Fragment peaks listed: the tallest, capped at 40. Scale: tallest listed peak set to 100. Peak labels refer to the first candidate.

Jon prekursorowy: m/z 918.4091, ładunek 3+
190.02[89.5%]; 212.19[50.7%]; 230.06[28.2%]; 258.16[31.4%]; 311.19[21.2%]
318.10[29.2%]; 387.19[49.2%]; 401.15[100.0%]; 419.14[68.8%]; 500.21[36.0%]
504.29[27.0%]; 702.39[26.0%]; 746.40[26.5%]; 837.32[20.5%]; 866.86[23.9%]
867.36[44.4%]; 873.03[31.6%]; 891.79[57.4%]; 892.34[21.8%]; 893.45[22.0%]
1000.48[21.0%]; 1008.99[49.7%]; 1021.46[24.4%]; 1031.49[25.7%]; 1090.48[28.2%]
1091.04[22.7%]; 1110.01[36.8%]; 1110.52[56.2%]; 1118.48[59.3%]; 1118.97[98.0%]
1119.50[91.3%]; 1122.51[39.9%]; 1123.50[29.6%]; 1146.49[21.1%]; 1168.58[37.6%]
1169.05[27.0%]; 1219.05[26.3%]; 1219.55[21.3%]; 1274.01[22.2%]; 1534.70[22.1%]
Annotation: 190.02 is b(1) | 258.16 is y(2)-H2O | 318.10 is b(2) | 387.19 is y(3)-H2O | 401.15 is b(3)-H2O | 419.14 is b(3) | 500.21 is b(4)-H2O | 504.29 is y(4) | 746.40 is y(6) | 867.36 is b(15)(2+) | 893.45 is y(7) | 1021.46 is y(8) | 1090.48 is y(18)(2+) | 1118.97 is y(19)(2+) | 1122.51 is y(9) | 1123.50 is y(9)+i | 1219.05 is y(21)(2+) | 1219.55 is b(10) | 1274.01 is y(22)-NH3(2+) or y(22)-H2O(2+) | 1534.70 is y(13)
Peptide candidates:
1. [Acetyl]-M[Oxidation]QTVGYSEQHSTSHTQFNQVEEK [99%]
Elemental formula: C115H173N33O44S; Bonds covered: 11 of 22; Protein: Phytanoyl-CoA dioxygenase (Tery_3102, Q10ZT9); Position in protein: 1-23; Organism: Trichodesmium erythraeum; Observed mass: 2752.205 Da

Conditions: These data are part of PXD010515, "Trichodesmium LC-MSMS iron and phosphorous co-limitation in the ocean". Sample origin: Trichodesmium erythraeum IMS101. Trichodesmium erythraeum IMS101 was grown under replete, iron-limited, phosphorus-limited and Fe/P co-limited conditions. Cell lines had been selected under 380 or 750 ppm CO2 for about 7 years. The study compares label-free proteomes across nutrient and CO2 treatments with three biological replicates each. Recorded for this sample: strain: IMS101. Digestion of the proteins employed trypsin. Note that the instrument was Orbitrap Fusion. Fragment masses are of low resolution, good to about 0.5 m/z.